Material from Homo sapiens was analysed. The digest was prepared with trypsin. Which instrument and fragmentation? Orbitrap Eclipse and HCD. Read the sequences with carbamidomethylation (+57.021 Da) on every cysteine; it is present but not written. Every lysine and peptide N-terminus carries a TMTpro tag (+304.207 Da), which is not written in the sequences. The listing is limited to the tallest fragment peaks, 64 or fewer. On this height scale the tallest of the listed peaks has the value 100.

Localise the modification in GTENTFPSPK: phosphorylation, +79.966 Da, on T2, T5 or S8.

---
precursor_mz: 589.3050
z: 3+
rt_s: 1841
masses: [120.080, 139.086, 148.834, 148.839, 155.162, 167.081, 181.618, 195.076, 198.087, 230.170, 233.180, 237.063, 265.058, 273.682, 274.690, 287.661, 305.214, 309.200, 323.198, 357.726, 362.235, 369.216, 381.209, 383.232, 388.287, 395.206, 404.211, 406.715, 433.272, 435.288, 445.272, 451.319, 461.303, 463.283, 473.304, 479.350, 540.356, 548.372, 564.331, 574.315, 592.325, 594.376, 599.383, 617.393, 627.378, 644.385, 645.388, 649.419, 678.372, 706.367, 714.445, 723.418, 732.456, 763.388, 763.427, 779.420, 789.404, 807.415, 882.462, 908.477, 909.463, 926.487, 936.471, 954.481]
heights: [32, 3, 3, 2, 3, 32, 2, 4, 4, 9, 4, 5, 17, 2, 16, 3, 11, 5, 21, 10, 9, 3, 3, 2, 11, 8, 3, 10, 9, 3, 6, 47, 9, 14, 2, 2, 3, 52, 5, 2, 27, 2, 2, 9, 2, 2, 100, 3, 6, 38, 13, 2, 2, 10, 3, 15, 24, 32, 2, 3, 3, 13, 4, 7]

The site is S8, that is, GTENTFPS[+79.9663]PK. When tested against y4²⁺ at 406.715, b5 at 807.415 and b6 at 954.481, the placement at S8 holds and the placement at T5 does not. The ions b3 at 592.325, b4 at 706.367 and b5 at 807.415 fit S8 and not T2.

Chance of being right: 0.99
Annotated peaks:
F immonium 120.080
PS[+79.9663]-CO internal 237.063
PS[+79.9663] internal 265.058
y2²⁺ 274.690
whole tag 305.214
y3-H3PO4²⁺ 309.200
y4-H3PO4²⁺ 357.726
b1 362.235
y4²⁺ 406.715
a2 435.288
b2-H2O 445.272
y1 451.319
b2 463.283
y2 548.372
a3 564.331
b3-H2O 574.315
b3 592.325
y3-H3PO4 617.393
a4 678.372
b4 706.367
y4-H3PO4 714.445
a5 779.420
b5-H2O 789.404
b5 807.415
a6 926.487
b6-H2O 936.471
b6 954.481